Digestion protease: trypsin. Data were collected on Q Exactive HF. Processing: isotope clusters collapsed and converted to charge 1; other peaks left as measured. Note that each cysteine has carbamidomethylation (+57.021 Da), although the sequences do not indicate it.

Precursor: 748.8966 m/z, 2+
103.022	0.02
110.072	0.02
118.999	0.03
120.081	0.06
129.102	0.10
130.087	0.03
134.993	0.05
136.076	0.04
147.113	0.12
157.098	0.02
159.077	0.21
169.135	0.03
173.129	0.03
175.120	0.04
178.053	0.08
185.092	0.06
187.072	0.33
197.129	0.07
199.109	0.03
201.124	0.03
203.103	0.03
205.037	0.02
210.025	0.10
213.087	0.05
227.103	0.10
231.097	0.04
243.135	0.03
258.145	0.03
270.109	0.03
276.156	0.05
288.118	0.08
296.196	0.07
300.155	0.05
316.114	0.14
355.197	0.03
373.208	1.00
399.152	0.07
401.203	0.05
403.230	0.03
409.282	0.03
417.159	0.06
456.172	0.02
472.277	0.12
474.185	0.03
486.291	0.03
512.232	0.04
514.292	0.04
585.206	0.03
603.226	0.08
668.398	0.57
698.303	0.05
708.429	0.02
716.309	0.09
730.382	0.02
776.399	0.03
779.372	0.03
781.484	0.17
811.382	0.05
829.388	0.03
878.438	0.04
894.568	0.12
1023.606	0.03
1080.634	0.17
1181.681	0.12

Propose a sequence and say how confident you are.
#1 DAETGELLPVVPEK 99%

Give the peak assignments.
mz,ion
129.102,y1-H2O
130.087,y1-NH3
147.113,y1
159.077,a2
169.135,int(PV-CO)
187.072,b2
197.129,int(PV)
199.109,int(PE-CO)
203.103,int(ET-CO)
213.087,int(ET-H2O)
227.103,int(PE)
231.097,int(ET)
243.135,int(EL)
258.145,y2-H2O
276.156,y2
288.118,a3
296.196,int(PVV)
300.155,int(GEL)
316.114,b3
355.197,y3-H2O
373.208,y3
399.152,b4-H2O
401.203,int(TGEL)
409.282,int(LPVV)
417.159,b4
456.172,b5-H2O
472.277,y4
474.185,b5
603.226,b6
668.398,y6
698.303,b7-H2O
716.309,b7
781.484,y7
811.382,b8-H2O
829.388,b8
894.568,y8
1023.606,y9
1080.634,y10
1181.681,y11

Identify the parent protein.
Polyamine transporter 4 (TPO4, Q12256, Saccharomyces cerevisiae), residues 410 to 423.